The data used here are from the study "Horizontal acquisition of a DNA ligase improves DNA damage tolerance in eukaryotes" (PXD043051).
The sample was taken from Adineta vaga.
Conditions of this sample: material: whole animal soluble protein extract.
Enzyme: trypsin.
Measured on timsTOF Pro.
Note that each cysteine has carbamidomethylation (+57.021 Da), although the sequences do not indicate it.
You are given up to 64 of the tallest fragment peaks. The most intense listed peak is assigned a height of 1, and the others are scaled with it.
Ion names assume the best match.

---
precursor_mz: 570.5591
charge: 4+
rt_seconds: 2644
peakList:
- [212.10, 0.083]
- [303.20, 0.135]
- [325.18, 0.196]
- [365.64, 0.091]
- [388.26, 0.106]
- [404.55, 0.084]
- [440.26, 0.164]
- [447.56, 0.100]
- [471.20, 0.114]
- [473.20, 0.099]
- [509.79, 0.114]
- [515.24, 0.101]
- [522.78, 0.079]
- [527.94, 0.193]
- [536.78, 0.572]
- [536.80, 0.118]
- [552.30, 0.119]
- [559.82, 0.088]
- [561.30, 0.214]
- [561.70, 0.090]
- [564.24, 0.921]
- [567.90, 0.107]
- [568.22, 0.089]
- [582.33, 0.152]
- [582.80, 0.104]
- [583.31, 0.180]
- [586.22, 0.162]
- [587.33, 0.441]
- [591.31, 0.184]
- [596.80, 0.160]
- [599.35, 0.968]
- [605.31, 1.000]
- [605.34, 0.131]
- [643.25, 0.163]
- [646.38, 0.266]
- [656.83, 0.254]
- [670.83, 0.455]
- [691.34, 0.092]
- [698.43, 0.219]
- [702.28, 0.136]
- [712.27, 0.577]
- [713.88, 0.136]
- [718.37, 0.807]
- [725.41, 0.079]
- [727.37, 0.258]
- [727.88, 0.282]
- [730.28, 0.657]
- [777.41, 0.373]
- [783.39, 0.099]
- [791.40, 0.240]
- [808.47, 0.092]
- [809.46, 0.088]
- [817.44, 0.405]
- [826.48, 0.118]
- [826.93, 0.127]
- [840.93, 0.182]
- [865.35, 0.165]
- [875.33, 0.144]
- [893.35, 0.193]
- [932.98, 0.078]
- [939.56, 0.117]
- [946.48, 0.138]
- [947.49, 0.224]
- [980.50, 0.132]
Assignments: y3 = 388.26 | b11+++ = 447.56 | b13+++ = 527.94 | b9++ = 536.78 | b4 = 564.24 | y5-NH3 = 582.33 | b10-NH3++ = 596.80 | y5 = 599.35 | b10++ = 605.31 | b11++ = 670.83 | y6 = 698.43 | b12-H2O++ = 718.37 | b12++ = 727.37 | b12++ 13C = 727.88 | b13++ = 791.40 | y7-NH3 = 809.46 | y7 = 826.48 | b14++ = 840.93 | y8 = 939.56 | b16++ = 946.48
Peptide call: RYEDVRPVGHMIQVPNIQK (90%)
Molecular formula: C100H163N31O28S | Calculated mass: 2278.2005 Da | Bonds covered: 8 of 18 | Observed mass: 2278.207 Da